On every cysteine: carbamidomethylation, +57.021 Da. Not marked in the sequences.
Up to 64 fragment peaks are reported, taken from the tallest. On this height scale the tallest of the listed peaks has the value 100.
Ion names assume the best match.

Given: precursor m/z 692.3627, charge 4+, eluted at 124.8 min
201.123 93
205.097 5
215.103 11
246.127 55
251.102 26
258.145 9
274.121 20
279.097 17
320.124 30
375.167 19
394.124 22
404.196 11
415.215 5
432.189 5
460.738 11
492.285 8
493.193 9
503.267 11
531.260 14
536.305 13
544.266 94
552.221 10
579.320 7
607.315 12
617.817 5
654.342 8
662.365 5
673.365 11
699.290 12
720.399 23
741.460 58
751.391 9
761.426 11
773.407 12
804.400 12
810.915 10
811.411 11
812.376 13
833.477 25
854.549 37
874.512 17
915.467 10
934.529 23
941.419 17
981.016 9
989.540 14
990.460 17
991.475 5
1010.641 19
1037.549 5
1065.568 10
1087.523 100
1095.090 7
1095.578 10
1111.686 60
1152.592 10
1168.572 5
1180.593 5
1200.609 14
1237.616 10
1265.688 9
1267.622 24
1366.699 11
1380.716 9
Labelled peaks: 201.12 [b2], 258.15 [y2-H2O], 394.12 [int. DYD], 415.22 [b4], 493.19 [int. VDYD], 536.31 [y4], 544.27 [y9++], 552.22 [int. PGEMH], 654.34 [y18+++], 673.37 [y5], 699.29 [int. PGEMHF], 804.40 [y6], 915.47 [y16-NH3++], 981.02 [y18++], 990.46 [y8], 1037.55 [y19++], 1087.52 [y9], 1095.09 [y20++], 1180.59 [b22-H2O++], 1200.61 [y10], 1267.62 [b12]
Peptide call: SLVDYDLGGPLHSLVIPGEMHFLEK (confidence 99%)
Formula: C127H196N30O37S
Explained intensity: 41%
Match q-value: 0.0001
Protein's organism: Nematostella vectensis
Neutral mass: 2765.422 Da
Looks chimeric with: CITGVLPTLAALR (2+), giving 274.12 [b2], 375.17 [b3], 432.19 [b4], 531.26 [b5], 741.46 [y7], 1111.69 [y11]

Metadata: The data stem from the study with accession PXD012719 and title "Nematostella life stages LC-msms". The specimen is from Nematostella vectensis. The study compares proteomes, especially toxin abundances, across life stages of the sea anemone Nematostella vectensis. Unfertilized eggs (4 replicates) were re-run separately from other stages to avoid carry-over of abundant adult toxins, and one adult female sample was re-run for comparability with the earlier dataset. Digested with trypsin. The peptide ions were fragmented by HCD; the mass spectrometer was Q Exactive.